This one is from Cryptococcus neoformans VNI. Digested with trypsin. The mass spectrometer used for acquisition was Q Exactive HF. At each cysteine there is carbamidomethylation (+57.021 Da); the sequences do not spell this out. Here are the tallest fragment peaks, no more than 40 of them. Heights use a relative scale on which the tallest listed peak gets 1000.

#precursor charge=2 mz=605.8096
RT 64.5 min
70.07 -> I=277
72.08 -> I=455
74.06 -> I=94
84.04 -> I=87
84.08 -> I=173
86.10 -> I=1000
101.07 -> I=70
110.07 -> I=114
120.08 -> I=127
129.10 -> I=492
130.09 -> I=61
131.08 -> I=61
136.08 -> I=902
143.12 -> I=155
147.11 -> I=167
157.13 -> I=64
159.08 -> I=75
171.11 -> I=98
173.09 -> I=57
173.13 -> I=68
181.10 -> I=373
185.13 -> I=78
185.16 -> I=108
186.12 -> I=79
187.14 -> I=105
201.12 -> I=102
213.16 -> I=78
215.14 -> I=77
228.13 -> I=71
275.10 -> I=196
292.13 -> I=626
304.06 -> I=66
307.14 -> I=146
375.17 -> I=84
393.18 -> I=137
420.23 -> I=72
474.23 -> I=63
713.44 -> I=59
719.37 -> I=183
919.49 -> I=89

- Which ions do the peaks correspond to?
  * 86.10 = imm L/I
* 136.08 = imm Y
* 292.13 = b2
* 129.10 = y1-H2O
* 72.08 = imm V
* 275.10 = b2-NH3
* 719.37 = y6
* 84.08 = imm K-NH3
* 147.11 = y1
* 307.14 = y2
* 393.18 = b3
* 185.16 = VI-CO internal
* 201.12 = TV internal
* 74.06 = imm T
* 919.49 = y8
* 84.04 = imm Q-NH3
* 375.17 = b3-H2O
* 185.13 = IA internal
* 213.16 = VI internal
* 420.23 = y3
* 101.07 = imm Q
* 173.13 = TV-CO internal
* 157.13 = IA-CO internal
* 474.23 = b4-H2O
* 130.09 = y1-NH3

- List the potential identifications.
  YQTVIADICK
Posterior probability: 99%
Lower-ranked matches: none close

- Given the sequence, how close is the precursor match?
  The deviation from the calculated m/z of 605.8105 is -1.4 ppm.